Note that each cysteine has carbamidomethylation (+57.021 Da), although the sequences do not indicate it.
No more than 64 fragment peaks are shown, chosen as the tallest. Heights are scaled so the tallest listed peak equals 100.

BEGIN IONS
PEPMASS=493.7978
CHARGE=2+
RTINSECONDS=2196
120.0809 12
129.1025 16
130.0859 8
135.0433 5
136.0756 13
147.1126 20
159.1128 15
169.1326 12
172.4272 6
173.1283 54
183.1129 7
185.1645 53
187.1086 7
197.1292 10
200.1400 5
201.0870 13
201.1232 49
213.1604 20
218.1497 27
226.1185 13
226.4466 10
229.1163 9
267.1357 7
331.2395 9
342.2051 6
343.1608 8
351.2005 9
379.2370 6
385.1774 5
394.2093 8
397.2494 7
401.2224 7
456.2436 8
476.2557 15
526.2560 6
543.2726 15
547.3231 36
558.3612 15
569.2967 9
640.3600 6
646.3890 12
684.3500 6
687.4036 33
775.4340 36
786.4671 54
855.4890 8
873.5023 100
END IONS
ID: ISVENLIAK
How sure: 0.99
Alternative assignments: none in contention
PTMs: none
Molecular formula: C44H79N11O14
Calculated mass: 985.5808 Da
Share of listed intensity explained: 56%
Bonds covered: 7 of 8
Precursor neutral mass: 985.581 Da
Labelled peaks:
mz,ion
873.5023,y8
786.4671,y7
173.1283,a2
201.1232,b2
687.4036,y6
218.1497,y2
147.1126,y1
129.1025,y1-H2O
543.2726,b5
159.1128,internal-SV-CO
558.3612,y5
229.1163,internal-VE
855.4890,y8-H2O
456.2436,internal-VENL
130.0859,y1-NH3
343.1608,internal-VEN
187.1086,internal-SV
183.1129,b2-H2O
200.1400,y2-H2O

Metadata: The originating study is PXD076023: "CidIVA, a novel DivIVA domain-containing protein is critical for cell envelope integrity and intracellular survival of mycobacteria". The proteins underwent trypsin digestion. Instrument used: orbitrap. Fragmentation used: HCD.